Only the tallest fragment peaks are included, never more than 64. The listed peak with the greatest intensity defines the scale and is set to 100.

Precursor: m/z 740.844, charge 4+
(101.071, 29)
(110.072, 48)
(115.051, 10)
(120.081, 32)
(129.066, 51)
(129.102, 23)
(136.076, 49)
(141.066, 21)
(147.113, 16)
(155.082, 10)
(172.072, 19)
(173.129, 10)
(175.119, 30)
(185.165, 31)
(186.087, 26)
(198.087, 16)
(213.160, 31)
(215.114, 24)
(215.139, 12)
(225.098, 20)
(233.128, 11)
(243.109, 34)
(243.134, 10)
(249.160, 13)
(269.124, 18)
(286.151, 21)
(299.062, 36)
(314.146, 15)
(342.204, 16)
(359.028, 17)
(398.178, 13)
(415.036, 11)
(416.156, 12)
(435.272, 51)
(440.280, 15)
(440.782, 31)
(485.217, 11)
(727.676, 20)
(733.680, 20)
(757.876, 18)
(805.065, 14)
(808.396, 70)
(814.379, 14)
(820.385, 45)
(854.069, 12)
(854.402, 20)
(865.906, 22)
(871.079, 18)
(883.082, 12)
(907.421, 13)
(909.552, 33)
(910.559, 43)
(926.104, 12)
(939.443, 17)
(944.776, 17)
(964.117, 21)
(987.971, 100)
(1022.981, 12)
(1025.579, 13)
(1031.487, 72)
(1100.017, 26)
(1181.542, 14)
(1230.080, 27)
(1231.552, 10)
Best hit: AGGGASTPYHSPFDTGYTFRNPEDIFR
Estimated confidence: 99%
Formula: C133H186N36O42; Calculated monoisotopic mass: 2959.3525 Da; Intensity explained: 62%; Bonds covered: 16 of 26; Source protein: DnaJ homolog subfamily B member 8 (DNAJB8, Q8NHS0); Organism: Homo sapiens; Precursor neutral mass: 2959.347 Da
Fragment assignments: a(2) at 101.071, immonium H at 110.072, int. GG at 115.051, immonium F at 120.081, b(2) at 129.066, immonium Y at 136.076, int. GGG at 172.072, y(1) at 175.119, b(3) at 186.087, a(4) at 215.114, b(4)-H2O at 225.098, b(4) at 243.109, a(5) at 286.151, b(5) at 314.146, y(3) at 435.272, int. PYHS at 485.217, y(18)^3+ at 733.680, y(12)^2+ at 757.876, y(13)^2+ at 808.396, y(20)^3+ at 820.385, y(21)^3+ at 854.069, y(21)^3+ M+1 at 854.402, y(14)^2+ at 865.906, y(22)^3+ at 883.082, y(15)^2+ at 939.443, y(25)^3+ at 944.776, y(16)^2+ at 987.971, y(17)-NH3^2+ at 1022.981, y(17)^2+ at 1031.487, y(18)^2+ at 1100.017, y(19)^2+ at 1181.542, y(20)^2+ at 1230.080

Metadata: Material from Homo sapiens was analysed. Sample details: material: ejaculated spermatozoa. The proteins underwent trypsin digestion. Fragmentation by HCD.